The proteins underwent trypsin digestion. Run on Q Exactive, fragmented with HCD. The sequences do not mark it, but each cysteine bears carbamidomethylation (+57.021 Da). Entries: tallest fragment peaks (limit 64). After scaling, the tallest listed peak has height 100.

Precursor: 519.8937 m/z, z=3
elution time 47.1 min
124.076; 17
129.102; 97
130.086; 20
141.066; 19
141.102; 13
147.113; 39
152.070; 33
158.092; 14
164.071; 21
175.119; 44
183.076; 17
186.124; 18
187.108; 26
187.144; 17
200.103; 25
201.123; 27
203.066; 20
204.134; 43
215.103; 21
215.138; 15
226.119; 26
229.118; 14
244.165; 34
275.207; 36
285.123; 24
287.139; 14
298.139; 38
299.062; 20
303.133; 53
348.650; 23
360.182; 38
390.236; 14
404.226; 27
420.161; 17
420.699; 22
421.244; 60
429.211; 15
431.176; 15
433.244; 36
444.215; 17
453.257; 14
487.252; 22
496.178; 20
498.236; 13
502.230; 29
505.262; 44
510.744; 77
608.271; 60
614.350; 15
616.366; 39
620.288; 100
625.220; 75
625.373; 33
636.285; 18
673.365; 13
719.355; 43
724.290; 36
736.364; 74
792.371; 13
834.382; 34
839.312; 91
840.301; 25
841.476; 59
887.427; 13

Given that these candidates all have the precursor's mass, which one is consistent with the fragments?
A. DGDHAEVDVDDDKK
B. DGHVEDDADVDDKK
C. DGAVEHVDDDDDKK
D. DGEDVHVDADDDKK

Answer A: DGDHAEVDVDDDKK. Series b and y, matched ions: 13 for A, 8 for B, 6 for C and 5 for D.

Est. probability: 0.99
Fragment matches: 129.102 y1-H2O+, 130.086 y1-NH3+, 147.113 y1+, 187.108 y3-NH3++, 275.207 y2+, 360.182 y6++, 390.236 y3+, 420.161 b8++, 487.252 y4-H2O+, 496.178 b5+, 505.262 y4+, 620.288 y5+, 625.220 b6+, 719.355 y6+, 724.290 b7+, 834.382 y7+, 839.312 b8+